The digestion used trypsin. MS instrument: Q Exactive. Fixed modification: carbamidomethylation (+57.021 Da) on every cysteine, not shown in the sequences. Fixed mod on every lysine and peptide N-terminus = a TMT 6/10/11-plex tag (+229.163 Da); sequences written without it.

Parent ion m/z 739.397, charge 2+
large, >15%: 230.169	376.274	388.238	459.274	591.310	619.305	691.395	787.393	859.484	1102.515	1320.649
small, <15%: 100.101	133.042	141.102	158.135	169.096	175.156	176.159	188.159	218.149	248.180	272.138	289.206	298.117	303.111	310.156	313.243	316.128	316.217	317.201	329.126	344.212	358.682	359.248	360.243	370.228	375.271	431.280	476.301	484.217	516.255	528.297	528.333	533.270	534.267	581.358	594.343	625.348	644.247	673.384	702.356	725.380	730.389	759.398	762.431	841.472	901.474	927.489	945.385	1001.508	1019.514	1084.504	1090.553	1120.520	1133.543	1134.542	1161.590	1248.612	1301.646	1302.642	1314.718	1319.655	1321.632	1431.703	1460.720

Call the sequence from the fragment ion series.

The neutral mass of the precursor (m/z 739.397, 2+) is 1476.779 Da.

y series, read from the C-terminus, beginning at water plus a proton (19.018):
y1 376.274: +357.256 = K(+229.16)
y? 594.343: +218.069 = perhaps A + M(+15.99), or M + S (order unknown)
y? 691.395: +97.052 = P
y? 762.431: +71.036 = A
y? 859.484: +97.053 = P
y? 1019.514: +160.030 = C(+57.02)
y? 1090.553: +71.039 = A
y? 1161.590: +71.037 = A
Gap between the last y ion and the whole peptide (MH+): 316.20 = S with the terminal +229.16

In the b series, reading runs from the N-terminus and begins at a proton (1.007):
b1 317.201: +316.194 = S with the terminal +229.16
b2 388.238: +71.037 = A
b3 459.274: +71.036 = A
b4 619.305: +160.031 = C(+57.02)
b6 787.393: +168.088 = perhaps A + P (order unknown)
b8 1102.515: +315.122 = perhaps E + W (order unknown)
Subtracting water and the last b ion from MH+: 357.26 = K(+229.16)

From these steps alone: SAACPAP<gap 218.069>K.

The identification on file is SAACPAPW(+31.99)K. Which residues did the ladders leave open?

Gap 218.069 -> W(+31.99) (218.069)
Its calculated mass is 1476.780 Da, and the precursor gives 1476.779.

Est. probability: 90%
Matched peaks: immonium C(cam) = 133.042, internal PA-CO = 141.102, internal PA = 169.096, cleaved tag = 230.169, a1 = 289.206, internal AAC = 303.111, internal PW(+31.99) = 316.128, b1 = 317.201, internal ACP = 329.126, y1-NH3 = 359.248, a2 = 360.243, b2-H2O = 370.228, y1 = 376.274, b2 = 388.238, a3 = 431.280, b3 = 459.274, internal PAPW(+31.99) = 484.217, a4 = 591.310, y2 = 594.343, b4 = 619.305, y3-H2O = 673.384, y3 = 691.395, prec-H2O++ = 730.389, a6 = 759.398, y4 = 762.431, b6 = 787.393, y5 = 859.484, y6 = 1019.514, b8-H2O = 1084.504, y7 = 1090.553, b8 = 1102.515, y8 = 1161.590